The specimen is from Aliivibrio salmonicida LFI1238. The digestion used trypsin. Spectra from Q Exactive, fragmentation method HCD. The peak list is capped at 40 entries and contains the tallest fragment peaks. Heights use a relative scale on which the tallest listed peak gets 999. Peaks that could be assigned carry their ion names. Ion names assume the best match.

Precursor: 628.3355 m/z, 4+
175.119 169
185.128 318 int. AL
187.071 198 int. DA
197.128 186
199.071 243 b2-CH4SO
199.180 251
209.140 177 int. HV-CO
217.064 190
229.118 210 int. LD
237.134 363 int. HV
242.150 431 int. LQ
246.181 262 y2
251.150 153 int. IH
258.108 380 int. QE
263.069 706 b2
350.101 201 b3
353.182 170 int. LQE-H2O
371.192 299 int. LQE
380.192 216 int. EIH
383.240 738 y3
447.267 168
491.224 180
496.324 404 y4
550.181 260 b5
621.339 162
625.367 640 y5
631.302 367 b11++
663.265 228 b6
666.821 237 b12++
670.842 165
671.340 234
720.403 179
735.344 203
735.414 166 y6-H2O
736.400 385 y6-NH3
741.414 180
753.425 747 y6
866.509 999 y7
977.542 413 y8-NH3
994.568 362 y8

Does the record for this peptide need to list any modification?
Yes: oxidation on M1.

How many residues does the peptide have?
Its length is 22 residues.

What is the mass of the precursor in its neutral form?
2509.313 Da, where the mass equals 4 times (m/z − 1.00728).

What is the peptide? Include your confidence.
M[+15.9949]DSAEIKELLDAALQLQEIHVK
Assignment confidence: confident
Lower-ranked matches: n/a

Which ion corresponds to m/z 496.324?
The signal at m/z 496.324 is annotated y4: the last 4 residues (IHVK), charge 1+.

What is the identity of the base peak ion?
The ion y7 accounts for m/z 866.509: the last 7 residues (LQEIHVK), charge 1+.